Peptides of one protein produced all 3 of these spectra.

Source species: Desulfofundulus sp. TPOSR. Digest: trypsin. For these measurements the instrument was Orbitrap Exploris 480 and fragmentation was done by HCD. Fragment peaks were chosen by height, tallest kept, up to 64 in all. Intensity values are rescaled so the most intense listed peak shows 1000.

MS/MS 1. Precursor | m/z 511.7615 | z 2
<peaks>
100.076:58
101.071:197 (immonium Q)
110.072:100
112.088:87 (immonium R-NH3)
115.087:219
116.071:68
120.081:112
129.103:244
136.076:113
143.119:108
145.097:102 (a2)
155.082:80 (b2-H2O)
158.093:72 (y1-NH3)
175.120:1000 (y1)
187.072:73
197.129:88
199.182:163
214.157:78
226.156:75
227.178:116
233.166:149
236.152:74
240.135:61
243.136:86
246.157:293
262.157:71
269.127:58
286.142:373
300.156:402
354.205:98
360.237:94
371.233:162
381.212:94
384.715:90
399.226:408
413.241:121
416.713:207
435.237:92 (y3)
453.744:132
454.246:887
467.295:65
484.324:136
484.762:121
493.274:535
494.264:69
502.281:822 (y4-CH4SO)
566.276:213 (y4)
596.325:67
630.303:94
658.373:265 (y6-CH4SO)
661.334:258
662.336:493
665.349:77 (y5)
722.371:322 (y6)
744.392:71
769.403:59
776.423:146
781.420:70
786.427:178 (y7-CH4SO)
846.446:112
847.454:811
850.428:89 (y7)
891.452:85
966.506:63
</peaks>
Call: ATQGVMLM[Oxidation]R (0.85); ATQGVM[Oxidation]LMR (0.15)

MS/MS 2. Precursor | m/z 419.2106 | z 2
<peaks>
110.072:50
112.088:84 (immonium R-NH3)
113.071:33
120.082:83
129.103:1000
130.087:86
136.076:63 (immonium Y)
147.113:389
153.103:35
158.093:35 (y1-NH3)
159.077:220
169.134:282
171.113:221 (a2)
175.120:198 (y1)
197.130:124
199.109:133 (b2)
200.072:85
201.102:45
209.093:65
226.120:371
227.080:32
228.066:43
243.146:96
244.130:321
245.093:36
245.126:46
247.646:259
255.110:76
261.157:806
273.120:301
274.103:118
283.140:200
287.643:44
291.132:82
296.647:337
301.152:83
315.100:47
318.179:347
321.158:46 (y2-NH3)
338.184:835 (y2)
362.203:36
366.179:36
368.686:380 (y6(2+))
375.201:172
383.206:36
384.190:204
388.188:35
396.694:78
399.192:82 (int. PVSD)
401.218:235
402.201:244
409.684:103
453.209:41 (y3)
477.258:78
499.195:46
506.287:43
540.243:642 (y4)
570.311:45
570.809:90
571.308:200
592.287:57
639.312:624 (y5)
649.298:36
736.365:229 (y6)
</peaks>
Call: TPVSDYR (0.99)

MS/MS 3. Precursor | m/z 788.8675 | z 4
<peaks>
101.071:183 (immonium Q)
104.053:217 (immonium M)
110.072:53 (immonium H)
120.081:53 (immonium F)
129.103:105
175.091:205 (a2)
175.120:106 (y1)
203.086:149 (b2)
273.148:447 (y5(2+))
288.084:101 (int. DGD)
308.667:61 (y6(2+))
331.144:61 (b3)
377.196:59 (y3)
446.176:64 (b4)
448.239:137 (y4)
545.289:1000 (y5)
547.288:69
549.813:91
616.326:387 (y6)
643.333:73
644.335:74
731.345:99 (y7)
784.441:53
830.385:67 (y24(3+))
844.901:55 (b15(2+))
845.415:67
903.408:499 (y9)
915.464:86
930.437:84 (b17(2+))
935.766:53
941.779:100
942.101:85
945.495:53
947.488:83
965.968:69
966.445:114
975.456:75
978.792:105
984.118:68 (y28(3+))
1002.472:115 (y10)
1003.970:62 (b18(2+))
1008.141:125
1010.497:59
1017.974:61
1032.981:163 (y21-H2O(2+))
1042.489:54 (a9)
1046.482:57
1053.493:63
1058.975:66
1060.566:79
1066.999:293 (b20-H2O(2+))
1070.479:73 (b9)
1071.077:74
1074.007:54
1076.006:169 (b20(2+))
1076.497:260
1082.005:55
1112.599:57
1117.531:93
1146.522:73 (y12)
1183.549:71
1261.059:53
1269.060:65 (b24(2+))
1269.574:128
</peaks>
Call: MAQDFASRYPLVDGHGNFGSVDGDAPAAMR (0.99)

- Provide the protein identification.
  DNA gyrase subunit A (gyrA, A0A1M6D0Y0, Desulfofundulus thermosubterraneus).

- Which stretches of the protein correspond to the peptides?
  MAQDFASRYPLVDGHGNFGSVDGDAPAAMR (93-122), TPVSDYR (722-728), ATQGVMLMR (784-792).

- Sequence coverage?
  Sequence coverage is 6% (46 of 809 residues).